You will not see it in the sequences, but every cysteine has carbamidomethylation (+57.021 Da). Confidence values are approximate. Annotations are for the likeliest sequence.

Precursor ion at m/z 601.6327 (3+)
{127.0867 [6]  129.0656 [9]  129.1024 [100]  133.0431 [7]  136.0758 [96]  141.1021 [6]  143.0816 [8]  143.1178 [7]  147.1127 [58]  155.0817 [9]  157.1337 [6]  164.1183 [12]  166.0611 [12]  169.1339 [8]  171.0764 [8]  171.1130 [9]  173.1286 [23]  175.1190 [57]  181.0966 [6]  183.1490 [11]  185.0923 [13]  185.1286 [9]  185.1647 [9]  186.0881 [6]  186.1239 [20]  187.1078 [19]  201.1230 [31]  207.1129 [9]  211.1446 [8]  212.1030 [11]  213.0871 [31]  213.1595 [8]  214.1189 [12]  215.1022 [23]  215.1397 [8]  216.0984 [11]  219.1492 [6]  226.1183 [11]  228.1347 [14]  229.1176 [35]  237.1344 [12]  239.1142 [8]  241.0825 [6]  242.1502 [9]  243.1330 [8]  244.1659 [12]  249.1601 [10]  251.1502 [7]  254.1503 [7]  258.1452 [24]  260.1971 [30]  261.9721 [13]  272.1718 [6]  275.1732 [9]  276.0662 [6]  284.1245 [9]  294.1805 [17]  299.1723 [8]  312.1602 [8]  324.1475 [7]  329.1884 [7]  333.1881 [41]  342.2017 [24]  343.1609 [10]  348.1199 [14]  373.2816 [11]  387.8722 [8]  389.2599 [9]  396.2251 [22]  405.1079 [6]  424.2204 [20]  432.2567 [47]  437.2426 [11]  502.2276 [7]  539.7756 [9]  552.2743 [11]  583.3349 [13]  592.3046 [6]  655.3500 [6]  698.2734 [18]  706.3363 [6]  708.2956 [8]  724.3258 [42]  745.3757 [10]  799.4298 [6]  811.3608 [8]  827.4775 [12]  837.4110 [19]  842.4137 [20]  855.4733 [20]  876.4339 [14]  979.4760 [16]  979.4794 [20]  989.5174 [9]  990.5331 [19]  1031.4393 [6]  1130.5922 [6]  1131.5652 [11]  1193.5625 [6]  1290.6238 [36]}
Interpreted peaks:
| m/z | ion |
|---|---|
| 147.1127 | y1 +K |
| 260.1971 | y2 +L |
| 583.3349 | y4 +WH |
| 842.4137 | y7 +GSD |
| 979.4760 | y8 +H |
| 539.7756 | y9++ +V |
| 1193.5625 | y10 +D |
| 1290.6238 | y11 +P |
| 215.1022 | b2 +VD |
| 129.1024 | y1-H2O |
| 424.2204 | b4-H2O |
| 592.3046 | b6-H2O |
| 187.1078 | a2 |
Best candidate: VDINAPDVHGSDWHLK
Chance of being right: 0.99
PTMs: none
Elemental formula: C80H119N23O25
Error: +0.8 ppm
Intensity explained: 23%
Neutral mass: 1801.876 Da

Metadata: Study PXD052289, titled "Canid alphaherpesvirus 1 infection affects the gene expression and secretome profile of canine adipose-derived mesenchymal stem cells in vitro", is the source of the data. Organism: Canis lupus familiaris. Recorded for this sample: material: secretome (conditioned medium) of adipose-derived mesenchymal stem cells; medium: DMEM low glucose. Protease for the digest: trypsin. The instrument used was Q Exactive Plus.